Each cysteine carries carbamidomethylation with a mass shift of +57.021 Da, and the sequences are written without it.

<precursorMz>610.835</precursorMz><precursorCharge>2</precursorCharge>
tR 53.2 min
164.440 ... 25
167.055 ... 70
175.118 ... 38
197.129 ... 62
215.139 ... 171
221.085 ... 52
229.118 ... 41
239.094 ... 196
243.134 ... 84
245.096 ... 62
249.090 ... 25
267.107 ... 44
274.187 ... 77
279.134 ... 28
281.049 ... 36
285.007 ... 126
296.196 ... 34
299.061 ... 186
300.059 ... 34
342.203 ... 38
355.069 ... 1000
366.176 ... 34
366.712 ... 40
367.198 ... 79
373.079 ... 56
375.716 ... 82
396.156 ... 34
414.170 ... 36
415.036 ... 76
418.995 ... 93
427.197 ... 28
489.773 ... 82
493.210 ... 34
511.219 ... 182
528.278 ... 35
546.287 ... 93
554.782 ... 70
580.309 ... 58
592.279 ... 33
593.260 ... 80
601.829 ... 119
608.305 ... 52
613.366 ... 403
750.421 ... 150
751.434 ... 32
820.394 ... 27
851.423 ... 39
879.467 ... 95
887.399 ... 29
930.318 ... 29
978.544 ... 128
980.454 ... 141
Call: EIVEHPIEVR - high
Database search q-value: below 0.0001
Taxon: Aquifex aeolicus
Neutral mass: 1219.655 Da
Residues whose order the peaks leave open: E1-I2, P6-E8
Assigned peaks: y_5 at 613.366; a_2 at 215.139; y_6 at 750.421; y_8 at 978.544; precursor-H2O++ at 601.829; y_7 at 879.467; b_2 at 243.134; y_8++ at 489.773; y_6++ at 375.716; y_6-NH3++ at 367.198; y_2 at 274.187; a_5 at 580.309; b_5 at 608.305; y_6-H2O++ at 366.712; b_3 at 342.203; y_1 at 175.118; internal VEH at 366.176

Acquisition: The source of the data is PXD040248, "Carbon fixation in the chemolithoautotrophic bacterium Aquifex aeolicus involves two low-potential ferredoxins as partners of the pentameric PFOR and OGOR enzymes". Sample origin: Aquifex aeolicus. Conditions of this sample: strain: VF5; material: cells; medium: SME mineral medium with thiosulfate under H2/CO2; time: late exponential phase; extract: total protein extract (5% SDS), S-Trap digestion. Digestion: trypsin. These are HCD spectra acquired on Q Exactive.